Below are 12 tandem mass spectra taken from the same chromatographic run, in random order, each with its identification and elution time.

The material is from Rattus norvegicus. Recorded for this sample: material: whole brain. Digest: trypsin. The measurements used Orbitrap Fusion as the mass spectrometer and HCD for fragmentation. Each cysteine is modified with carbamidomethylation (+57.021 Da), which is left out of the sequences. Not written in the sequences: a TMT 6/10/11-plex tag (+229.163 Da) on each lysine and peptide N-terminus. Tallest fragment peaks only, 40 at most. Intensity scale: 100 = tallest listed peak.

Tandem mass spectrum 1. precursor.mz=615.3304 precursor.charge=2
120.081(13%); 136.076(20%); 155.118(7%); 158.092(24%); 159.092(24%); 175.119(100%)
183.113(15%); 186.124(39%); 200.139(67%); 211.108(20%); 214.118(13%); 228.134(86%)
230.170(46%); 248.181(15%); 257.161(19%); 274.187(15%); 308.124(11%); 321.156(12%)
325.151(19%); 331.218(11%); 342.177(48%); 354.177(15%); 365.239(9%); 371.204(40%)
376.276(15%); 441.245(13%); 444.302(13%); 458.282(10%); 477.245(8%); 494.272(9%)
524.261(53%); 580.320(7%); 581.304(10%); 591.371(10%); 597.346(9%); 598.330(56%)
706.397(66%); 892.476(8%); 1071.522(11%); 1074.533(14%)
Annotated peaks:
mz,ion
120.08,F immonium
136.08,Y immonium
158.09,y1-NH3
159.09,W immonium
175.12,y1
230.17,whole tag
321.16,y2-NH3
331.22,b1
444.30,b2
524.26,y3
591.37,b3
706.40,b4
892.48,b5
Peptide: TLFDWYR, probability 99%
Retention time: 50.3 min

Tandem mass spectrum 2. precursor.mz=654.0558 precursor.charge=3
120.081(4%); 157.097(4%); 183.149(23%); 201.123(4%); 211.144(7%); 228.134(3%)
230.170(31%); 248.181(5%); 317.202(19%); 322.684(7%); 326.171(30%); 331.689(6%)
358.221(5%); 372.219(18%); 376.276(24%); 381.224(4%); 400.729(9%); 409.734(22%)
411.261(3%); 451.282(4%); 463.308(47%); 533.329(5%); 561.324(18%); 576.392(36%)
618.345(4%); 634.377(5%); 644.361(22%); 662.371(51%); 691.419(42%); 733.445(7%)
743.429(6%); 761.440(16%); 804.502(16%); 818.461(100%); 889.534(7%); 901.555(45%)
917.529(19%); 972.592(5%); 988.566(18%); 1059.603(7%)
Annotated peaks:
mz,ion
120.08,F immonium
157.10,int. VG
183.15,int. PL-CO
201.12,int. TV
211.14,int. PL
228.13,int. GVA
230.17,whole tag
317.20,b1
326.17,int. PLD
376.28,y1
451.28,y6 2+
463.31,y2
533.33,a3
561.32,b3
576.39,y3
634.38,a4
644.36,b4-H2O
662.37,b4
691.42,y4
733.45,a5
743.43,b5-H2O
761.44,b5
804.50,y5
818.46,b6
889.53,a7
901.56,y6
917.53,b7
972.59,y7
988.57,b8
1059.60,b9
Peptide: SPFTVGVAAPLDLSK, probability 99%
Retention time: 51.1 min

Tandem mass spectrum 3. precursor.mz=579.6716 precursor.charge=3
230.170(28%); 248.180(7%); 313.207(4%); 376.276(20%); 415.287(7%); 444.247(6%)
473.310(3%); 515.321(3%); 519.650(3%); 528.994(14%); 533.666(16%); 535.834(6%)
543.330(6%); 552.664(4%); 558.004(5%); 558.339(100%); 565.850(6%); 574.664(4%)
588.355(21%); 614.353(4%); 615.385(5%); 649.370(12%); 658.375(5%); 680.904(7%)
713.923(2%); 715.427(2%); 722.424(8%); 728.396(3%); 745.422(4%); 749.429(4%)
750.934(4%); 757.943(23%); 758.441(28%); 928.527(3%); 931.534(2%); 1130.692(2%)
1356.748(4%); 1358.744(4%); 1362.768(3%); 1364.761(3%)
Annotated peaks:
mz,ion
230.17,whole tag
376.28,y1
444.25,b2-CH4SO
473.31,y4 2+
558.34,parent-CH4SO 3+
565.85,y6 2+
588.36,y3
614.35,b4-CH4SO
615.39,y7 2+
680.90,y8 2+
728.40,b5-CH4SO
1130.69,y6
Peptide: M(+15.99)MVANKPDK, probability 95%
Retention time: 19.3 min

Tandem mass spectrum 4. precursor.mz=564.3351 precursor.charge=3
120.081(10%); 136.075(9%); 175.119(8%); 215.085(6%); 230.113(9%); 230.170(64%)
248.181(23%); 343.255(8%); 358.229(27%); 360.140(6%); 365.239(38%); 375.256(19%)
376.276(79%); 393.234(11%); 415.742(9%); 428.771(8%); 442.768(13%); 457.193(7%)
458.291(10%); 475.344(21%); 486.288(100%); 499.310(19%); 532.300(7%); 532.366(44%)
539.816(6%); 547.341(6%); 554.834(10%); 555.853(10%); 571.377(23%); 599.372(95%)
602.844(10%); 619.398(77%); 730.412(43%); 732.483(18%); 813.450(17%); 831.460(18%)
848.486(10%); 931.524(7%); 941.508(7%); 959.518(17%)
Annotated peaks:
mz,ion
230.11,int. TQ
230.17,whole tag
358.23,b1
376.28,y1
458.29,a2
475.34,y2
486.29,b2
532.37,y3
571.38,a3
599.37,b3
619.40,y4
730.41,b4
732.48,y5
813.45,b5-H2O
831.46,b5
931.52,a6
941.51,b6-H2O
959.52,b6
Peptide: QQLMTQISGVK, probability 99%
Retention time: 36.4 min

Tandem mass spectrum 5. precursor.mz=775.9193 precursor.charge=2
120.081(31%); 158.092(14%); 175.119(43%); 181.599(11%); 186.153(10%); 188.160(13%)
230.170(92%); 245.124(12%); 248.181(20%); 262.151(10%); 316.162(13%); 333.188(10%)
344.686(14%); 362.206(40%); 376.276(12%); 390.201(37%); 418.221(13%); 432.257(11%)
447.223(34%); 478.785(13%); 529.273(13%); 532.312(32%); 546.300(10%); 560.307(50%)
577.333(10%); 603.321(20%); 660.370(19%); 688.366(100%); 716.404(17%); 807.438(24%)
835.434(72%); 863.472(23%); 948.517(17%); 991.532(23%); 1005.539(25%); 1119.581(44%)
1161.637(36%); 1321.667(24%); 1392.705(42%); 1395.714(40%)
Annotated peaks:
mz,ion
120.08,F immonium
158.09,y1-NH3
175.12,y1
230.17,whole tag
245.12,y2-NH3
262.15,y2
316.16,y3-NH3
333.19,y3
362.21,a1
390.20,b1
432.26,y4
447.22,b2
529.27,y5-NH3
532.31,a3
546.30,y5
560.31,b3
603.32,y6
660.37,a4
688.37,b4
716.40,y7
807.44,a5
835.43,b5
863.47,y8
948.52,b6
991.53,y9
1005.54,b7
1119.58,b8
1161.64,y11
Peptide: CGLQFLGNVASR, probability 99%
Retention time: 40.7 min

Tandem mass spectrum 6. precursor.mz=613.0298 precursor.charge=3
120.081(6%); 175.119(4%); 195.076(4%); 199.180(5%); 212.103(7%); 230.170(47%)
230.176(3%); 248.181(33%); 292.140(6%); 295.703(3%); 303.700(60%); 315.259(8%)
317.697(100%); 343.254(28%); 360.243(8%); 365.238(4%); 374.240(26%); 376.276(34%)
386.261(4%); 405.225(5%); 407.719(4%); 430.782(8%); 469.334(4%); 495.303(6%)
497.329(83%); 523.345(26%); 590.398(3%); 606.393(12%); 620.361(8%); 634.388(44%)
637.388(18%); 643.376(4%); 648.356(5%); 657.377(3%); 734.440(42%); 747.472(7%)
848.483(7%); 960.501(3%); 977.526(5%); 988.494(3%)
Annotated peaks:
mz,ion
120.08,F immonium
212.10,int. NP
230.17,whole tag
292.14,int. PGH
315.26,a1
317.70,b4 2+
343.25,b1
365.24,b5-H2O 2+
374.24,b5 2+
376.28,y1
405.23,int. PGHL
430.78,b6 2+
469.33,a3
495.30,b7 2+
497.33,b3
523.35,y2
606.39,a4
620.36,y3-NH3
634.39,b4
637.39,y3
734.44,y4
747.47,b5
848.48,y5
960.50,y6-NH3
977.53,y6
Peptide: LPGHLLENPNFK, probability 99%
Retention time: 38.7 min

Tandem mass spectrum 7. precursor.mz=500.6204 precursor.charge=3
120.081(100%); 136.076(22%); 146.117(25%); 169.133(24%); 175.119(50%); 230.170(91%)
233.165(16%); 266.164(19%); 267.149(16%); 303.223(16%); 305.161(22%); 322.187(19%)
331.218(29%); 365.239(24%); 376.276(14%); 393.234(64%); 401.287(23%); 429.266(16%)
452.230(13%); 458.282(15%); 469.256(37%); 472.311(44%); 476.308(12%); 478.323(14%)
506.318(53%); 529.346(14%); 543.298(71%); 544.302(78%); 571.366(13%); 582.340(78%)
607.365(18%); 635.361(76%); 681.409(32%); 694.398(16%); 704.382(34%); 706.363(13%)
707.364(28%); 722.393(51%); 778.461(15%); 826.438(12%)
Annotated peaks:
mz,ion
120.08,F immonium
136.08,Y immonium
175.12,y1
230.17,whole tag
305.16,y2-NH3
322.19,y2
365.24,a1
393.23,b1
452.23,y3-NH3
469.26,y3
478.32,a2
506.32,b2
582.34,y4
607.37,a3
635.36,b3
681.41,y5
694.40,a4
704.38,b4-H2O
722.39,b4
778.46,y6
Peptide: YIESPVLFFR, probability 99%
Retention time: 55.6 min

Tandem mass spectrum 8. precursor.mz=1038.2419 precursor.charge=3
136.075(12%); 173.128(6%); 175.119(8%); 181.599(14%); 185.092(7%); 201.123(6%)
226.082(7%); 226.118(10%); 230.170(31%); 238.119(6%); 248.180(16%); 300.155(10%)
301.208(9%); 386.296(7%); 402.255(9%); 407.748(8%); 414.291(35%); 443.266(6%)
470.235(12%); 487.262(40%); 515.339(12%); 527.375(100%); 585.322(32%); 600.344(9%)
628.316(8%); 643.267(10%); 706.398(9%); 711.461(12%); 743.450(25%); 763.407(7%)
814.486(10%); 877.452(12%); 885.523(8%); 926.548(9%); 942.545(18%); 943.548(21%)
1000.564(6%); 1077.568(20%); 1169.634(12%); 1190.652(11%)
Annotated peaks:
mz,ion
136.08,Y immonium
173.13,int. LS-CO
175.12,y1
185.09,int. PS
201.12,int. LS
230.17,whole tag
300.16,int. ELG
301.21,b1
386.30,a2
414.29,b2
470.24,y5-NH3
487.26,y5
527.38,b3
600.34,y6
643.27,int. PSSQNE
711.46,b5
763.41,y7
877.45,y8
926.55,b7
1077.57,y10
1169.63,b9
1190.65,y11
Peptide: ALIPSSQNEVELGELLLSLNYLPSAGR, probability 99%
Retention time: 65.1 min

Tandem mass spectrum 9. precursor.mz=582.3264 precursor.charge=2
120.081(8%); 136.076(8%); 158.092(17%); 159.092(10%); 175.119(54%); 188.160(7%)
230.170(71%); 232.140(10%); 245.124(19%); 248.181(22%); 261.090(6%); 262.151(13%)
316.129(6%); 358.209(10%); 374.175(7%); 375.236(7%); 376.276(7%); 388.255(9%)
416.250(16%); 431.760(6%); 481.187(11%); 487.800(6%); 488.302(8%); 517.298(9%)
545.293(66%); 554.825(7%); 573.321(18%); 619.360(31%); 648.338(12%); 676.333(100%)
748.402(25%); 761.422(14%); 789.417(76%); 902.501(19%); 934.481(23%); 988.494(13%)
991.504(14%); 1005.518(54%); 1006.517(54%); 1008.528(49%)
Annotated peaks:
mz,ion
158.09,y1-NH3
159.09,W immonium
175.12,y1
230.17,whole tag
245.12,y2-NH3
261.09,int. EM
262.15,y2
358.21,y3-NH3
374.18,int. EML
375.24,y3
388.26,a1
416.25,b1
517.30,a2
545.29,b2
573.32,parent-H2O 2+
619.36,y5
648.34,a3
676.33,b3
748.40,y6
761.42,a4
789.42,b4
902.50,b5
Peptide: WEMLLSR, probability 99%
Retention time: 46.6 min

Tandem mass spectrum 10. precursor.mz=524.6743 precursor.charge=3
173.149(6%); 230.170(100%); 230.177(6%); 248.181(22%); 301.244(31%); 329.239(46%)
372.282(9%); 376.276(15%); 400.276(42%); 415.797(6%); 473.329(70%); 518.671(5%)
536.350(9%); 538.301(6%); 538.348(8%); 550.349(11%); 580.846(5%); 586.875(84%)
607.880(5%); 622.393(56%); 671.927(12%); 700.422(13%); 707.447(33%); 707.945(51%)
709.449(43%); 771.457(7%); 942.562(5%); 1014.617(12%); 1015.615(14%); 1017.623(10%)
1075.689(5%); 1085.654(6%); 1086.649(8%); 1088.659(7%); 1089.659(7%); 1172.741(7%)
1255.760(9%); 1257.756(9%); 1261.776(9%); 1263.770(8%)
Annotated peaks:
mz,ion
230.17,whole tag
301.24,a1
329.24,b1
372.28,a2
376.28,y1
400.28,b2
415.80,y3 2+
473.33,y2
518.67,parent-H2O 3+
538.35,y6 2+
550.35,b7 2+
586.88,y7 2+
622.39,y8 2+
700.42,int. PGSTK
1075.69,y6
1172.74,y7
Peptide: VAPGSTKPK, probability 99%
Retention time: 15.5 min

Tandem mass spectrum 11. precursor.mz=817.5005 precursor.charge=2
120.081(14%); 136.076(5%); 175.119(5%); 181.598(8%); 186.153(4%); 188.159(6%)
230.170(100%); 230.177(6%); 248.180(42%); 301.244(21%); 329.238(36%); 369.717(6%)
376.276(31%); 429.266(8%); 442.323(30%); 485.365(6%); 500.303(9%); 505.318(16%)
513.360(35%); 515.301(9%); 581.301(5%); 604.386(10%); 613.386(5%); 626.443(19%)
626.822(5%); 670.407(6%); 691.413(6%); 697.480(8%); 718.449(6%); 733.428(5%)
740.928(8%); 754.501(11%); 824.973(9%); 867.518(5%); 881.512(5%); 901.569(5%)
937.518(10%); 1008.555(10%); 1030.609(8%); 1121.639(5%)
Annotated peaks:
mz,ion
120.08,F immonium
230.17,whole tag
301.24,a1
329.24,b1
376.28,y1
442.32,b2
485.37,a3
505.32,y2
513.36,b3
604.39,y3
626.44,b4
697.48,b5
733.43,y4
754.50,b6
901.57,b7
937.52,y6
1008.56,y7
1030.61,b8
1121.64,y8
Peptide: VLALAGFEVEK, probability 99%
Retention time: 53.1 min

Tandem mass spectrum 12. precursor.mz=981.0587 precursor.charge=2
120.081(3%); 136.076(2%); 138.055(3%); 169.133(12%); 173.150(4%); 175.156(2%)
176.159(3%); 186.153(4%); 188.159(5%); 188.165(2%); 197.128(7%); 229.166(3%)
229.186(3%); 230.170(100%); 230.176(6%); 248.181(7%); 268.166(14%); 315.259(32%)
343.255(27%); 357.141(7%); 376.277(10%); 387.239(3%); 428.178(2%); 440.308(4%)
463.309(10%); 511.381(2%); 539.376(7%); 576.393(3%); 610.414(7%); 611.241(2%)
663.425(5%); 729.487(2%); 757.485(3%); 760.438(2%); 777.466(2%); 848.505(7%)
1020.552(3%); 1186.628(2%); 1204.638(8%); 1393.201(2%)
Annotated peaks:
mz,ion
120.08,F immonium
169.13,int. PV-CO
197.13,int. PV
230.17,whole tag
268.17,int. PVA
315.26,a1
343.26,b1
357.14,int. PSGD
376.28,y1
428.18,int. PSGDA
440.31,b2
463.31,y2
511.38,a3
539.38,b3
576.39,y3
610.41,b4
663.43,y4
729.49,a5
757.49,b5
760.44,y5-NH3
777.47,y5
848.51,y6
1020.55,y8
1186.63,y10-H2O
1204.64,y10
Peptide: IPVAFPSGDANSLSK, probability 99%
Retention time: 44.3 min